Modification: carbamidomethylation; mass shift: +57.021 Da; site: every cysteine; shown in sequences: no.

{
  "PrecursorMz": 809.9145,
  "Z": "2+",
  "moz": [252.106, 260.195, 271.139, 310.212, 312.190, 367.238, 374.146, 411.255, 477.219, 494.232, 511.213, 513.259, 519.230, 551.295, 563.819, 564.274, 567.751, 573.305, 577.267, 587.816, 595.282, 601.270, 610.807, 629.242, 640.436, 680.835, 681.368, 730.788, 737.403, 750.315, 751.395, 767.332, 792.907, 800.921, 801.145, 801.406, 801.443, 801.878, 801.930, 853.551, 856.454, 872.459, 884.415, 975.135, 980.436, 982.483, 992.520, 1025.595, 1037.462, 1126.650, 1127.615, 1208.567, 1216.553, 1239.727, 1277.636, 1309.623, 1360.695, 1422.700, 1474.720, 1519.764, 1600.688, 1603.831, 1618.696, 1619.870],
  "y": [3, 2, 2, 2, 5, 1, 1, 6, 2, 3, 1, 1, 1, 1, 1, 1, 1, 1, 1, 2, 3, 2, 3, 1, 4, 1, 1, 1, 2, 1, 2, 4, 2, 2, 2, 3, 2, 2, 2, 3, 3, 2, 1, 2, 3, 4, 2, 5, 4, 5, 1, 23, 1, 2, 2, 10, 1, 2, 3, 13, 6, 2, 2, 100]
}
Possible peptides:
1. VPLTPEGTCLYVNR [0.90]
Modifications: only the fixed ones
Molecular formula: C71H115N19O22S
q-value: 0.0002
Organism: Mus musculus
Measured neutral mass: 1617.814 Da
Order not shown by the fragments: P5-E6, G7-L10, Y11-R14
Peak assignments: {"310.212": "b3", "312.190": "internal PLT", "411.255": "b4", "551.295": "y4", "800.921": "precursor-H2O++", "801.406": "precursor-NH3++", "982.483": "y8", "1208.567": "y10", "1309.623": "y11", "1422.700": "y12", "1519.764": "y13"}

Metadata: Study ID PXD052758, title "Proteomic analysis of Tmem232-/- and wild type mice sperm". In terms of species, the sample is from Mus musculus. Recorded for this sample: material: sperm from caudal epididymis; time: 8 weeks old; multiplexed genotypes: Tmem232 knockout and wild type. The digestion used trypsin. Spectrometer: timsTOF Pro. Peaks come from MaxQuant's processed lists, in which most multiply charged fragments are given as 1+.